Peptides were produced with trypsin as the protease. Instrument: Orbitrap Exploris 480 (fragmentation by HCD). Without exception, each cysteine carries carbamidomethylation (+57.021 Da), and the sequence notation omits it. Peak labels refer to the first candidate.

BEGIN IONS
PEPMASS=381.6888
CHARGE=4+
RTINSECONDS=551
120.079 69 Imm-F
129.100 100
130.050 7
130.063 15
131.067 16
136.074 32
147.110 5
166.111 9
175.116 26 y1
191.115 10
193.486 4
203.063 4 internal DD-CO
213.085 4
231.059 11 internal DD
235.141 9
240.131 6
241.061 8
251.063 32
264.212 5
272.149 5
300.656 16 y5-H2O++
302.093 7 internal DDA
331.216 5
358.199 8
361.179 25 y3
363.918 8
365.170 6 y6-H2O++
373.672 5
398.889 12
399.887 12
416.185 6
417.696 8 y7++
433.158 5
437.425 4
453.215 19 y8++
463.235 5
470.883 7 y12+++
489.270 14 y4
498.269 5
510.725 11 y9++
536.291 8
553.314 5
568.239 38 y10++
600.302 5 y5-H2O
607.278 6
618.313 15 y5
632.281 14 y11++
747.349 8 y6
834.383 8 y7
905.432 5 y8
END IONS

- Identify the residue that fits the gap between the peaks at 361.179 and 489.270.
  For a gap of 128.091, the match is lysine (K), with residue mass 128.095.

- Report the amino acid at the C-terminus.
  Arginine (R).

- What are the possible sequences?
  IFKDDASEEKGER
ID confidence: 99%

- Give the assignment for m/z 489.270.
  m/z 489.270 represents y4, namely the last 4 residues (KGER), charge 1+.